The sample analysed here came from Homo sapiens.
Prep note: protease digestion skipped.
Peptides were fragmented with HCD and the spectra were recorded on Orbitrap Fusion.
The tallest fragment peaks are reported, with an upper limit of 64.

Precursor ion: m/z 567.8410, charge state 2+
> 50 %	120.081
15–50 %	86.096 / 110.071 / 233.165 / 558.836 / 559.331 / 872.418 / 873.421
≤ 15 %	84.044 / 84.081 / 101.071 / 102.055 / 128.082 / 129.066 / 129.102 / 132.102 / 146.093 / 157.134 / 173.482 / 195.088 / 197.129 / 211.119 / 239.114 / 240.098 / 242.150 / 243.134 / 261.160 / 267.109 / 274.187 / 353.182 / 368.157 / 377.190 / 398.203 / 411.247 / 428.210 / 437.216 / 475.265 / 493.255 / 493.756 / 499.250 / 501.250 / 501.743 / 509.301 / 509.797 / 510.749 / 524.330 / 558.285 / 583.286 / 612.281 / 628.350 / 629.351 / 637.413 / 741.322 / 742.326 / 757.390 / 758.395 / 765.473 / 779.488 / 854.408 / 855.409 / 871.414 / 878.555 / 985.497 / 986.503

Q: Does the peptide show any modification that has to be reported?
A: Modifications to report: none.

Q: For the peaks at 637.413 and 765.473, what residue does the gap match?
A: Observed 128.060, residue mass 128.059, matched to glutamine (Q).

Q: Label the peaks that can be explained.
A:
y2 +RV: 274.187
y3 +H: 411.247
y4 +I: 524.330
y5 +I: 637.413
y6 +Q: 765.473
y7 +L: 878.555
b8^2+: 509.301
b2-H2O: 239.114
b2-NH3: 240.098
b3-NH3: 353.182
a1: 101.071
precursor-H2O^2+: 558.836
precursor-NH3^2+: 559.331
Q-NH3 immonium: 84.044
L/I immonium: 86.096
H immonium: 110.071

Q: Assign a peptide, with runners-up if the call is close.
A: QQLQIIHRV (99%)

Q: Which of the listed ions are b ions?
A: b8.

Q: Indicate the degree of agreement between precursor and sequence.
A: The calculated value is m/z 567.8407, and the resulting error is +0.5 ppm.